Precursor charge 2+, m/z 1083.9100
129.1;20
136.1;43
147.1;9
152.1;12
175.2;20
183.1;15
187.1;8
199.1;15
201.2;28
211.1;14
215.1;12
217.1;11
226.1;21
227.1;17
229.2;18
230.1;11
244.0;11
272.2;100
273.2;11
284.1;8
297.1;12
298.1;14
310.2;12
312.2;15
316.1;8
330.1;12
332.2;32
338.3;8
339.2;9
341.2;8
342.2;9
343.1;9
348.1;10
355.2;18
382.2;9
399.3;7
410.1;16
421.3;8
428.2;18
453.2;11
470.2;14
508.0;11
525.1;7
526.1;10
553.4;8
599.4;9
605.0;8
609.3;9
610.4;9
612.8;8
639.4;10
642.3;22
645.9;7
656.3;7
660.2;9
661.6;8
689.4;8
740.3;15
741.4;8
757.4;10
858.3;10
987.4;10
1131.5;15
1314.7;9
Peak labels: 175.2 is y1, 272.2 is y2, 453.2 is y3, 740.3 is y6, 229.2 is b2, 355.2 is y3-H3PO4, 470.2 is y4-H3PO4, 642.3 is y6-H3PO4, 757.4 is y7-H3PO4, 858.3 is y8-H3PO4, 987.4 is y9-H3PO4, 1131.5 is y11-H3PO4, 211.1 is b2-H2O, 310.2 is b3-H2O, 526.1 is b5-H3PO4, 639.4 is b6-H3PO4, 201.2 is a2, 741.4 is y6 M+1
Likeliest peptide: EVVDT[Phospho]LSNGSETDGDDT[Phospho]PR
ID confidence: low
Next best: EVVDTLS[Phospho]NGSETDGDDT[Phospho]PR (low); EVVDTLSNGS[Phospho]ETDGDDT[Phospho]PR (very low)
Too few site-determining ions to place the modification firmly.
Protein: Trafficking protein particle complex subunit 12 (Trappc12, Q8K2L8); Precursor neutral mass: 2165.805 Da

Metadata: Source organism: Mus musculus. The mass spectrometer used for acquisition was Orbitrap Fusion Lumos. Fragment m/z values are accurate only to about 0.5.